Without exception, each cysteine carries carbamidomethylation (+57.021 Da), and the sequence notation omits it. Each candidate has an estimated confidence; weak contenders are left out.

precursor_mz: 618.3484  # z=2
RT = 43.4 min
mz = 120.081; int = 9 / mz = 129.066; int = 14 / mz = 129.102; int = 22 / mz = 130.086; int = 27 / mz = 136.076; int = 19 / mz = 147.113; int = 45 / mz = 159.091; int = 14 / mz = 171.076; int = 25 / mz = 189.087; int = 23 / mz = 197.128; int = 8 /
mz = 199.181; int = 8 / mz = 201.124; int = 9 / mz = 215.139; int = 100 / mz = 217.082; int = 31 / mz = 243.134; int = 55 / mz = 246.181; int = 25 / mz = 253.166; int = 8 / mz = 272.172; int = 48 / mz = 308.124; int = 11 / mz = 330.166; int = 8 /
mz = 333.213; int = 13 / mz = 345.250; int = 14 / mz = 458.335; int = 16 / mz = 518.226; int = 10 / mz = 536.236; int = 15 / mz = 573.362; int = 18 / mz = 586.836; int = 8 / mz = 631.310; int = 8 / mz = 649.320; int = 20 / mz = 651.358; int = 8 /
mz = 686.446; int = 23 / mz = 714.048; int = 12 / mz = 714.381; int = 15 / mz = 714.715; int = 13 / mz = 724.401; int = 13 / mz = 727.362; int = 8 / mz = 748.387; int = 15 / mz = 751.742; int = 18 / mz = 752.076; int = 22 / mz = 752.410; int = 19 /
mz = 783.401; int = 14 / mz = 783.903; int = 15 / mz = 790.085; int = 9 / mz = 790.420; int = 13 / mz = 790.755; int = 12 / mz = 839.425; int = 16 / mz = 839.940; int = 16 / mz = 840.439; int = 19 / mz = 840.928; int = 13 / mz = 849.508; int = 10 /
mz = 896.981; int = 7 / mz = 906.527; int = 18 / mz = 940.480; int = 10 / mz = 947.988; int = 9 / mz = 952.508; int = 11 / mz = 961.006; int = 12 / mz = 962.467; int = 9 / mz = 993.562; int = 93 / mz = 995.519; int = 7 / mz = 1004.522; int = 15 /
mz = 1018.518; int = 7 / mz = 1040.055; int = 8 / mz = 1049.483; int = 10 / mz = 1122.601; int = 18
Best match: LESGYLDLVVK (99%)
Modifications: none
Monoisotopic mass: 1234.6809 Da
Intensity explained: 50%
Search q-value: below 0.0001
From protein: Plasma membrane-associated coenzyme Q6 reductase PGA3 (PGA3, Q12746)
Protein positions: 131-141
Observed mass: 1234.682 Da
Order not fixed by the main ion series: none
What each peak is: y1 (147.11) | y2 (246.18) | y3 (345.25) | y4 (458.34) | y5 (573.36) | y6 (686.45) | y7 (849.51) | y8 (906.53) | y9 (993.56) | y10 (1122.60) | b2 (243.13) | b3 (330.17) | y1-H2O (129.10) | y1-NH3 (130.09) | a2 (215.14) | internal-ES-CO (189.09) | internal-ES (217.08) | internal-SGY (308.12) | immonium Y (136.08)

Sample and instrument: Biological source: Saccharomyces cerevisiae. RNase I-digested lysates; anti-FLAG immunopurification of ribosomes; sucrose cushion pelleting; short SDS-PAGE, in-gel trypsin digestion; nanoLC C18 reversed-phase, 60 min gradient; data-dependent HCD MS/MS on Orbitrap Fusion Lumos or Q Exactive. Sample details: method: Orbitrap Fusion Lumos, C-terminal FLAG tag dataset. enzyme=trypsin.